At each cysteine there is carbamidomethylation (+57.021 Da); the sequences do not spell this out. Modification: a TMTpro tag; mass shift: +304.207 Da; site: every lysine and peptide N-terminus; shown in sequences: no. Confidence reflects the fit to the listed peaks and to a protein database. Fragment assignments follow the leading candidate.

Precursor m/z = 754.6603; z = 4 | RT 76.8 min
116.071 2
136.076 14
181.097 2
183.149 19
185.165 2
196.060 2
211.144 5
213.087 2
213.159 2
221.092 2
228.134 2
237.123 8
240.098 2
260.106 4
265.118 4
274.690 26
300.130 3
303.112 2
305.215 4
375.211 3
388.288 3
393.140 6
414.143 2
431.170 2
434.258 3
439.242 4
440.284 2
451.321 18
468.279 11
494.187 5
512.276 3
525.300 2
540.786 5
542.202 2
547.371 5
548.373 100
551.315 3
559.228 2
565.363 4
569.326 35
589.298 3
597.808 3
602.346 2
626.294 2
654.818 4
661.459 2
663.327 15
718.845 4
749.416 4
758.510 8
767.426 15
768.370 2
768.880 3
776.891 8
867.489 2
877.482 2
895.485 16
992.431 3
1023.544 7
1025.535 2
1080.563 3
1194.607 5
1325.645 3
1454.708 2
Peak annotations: y1 = 451.321, y2 = 548.373, y2++ = 274.690, y3 = 661.459, y4 = 758.510, b1 = 468.279, b2 = 569.326, b4 = 767.426, b5 = 895.485, b6 = 1023.544, b7 = 1080.563, b8 = 1194.607, b9 = 1325.645, b2-H2O = 551.315, b4-H2O = 749.416, b5-H2O = 877.482, a1 = 440.284, a5 = 867.489, int PI-CO = 183.149, int VL-CO = 185.165, int PI = 211.144, int DP = 213.087, int VL = 213.159, int YG = 221.092, int QV = 228.134, int TY-CO = 237.123, int MQ = 260.106, int TY = 265.118, int QGN = 300.130, int GNM = 303.112, int YGGD = 393.140, int QGNM = 431.170, int PTQQGN = 626.294, immonium Y = 136.076, cleaved tag = 305.215
Leading candidate: YTPTQQGNMQVLVTYGGDPIPK
Match probability: 99%
Could also be: none found
Modified residues: only the fixed ones
Calculated mass: 3014.6032 Da
Error: +2.9 ppm
Intensity explained: 78%
Bonds covered: 12 of 21
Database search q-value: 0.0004

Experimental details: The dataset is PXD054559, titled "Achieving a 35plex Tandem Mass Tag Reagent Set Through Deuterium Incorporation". Origin (species): Homo sapiens. The sample: material: cells. Cleaved with trypsin. Ions fragmented via HCD.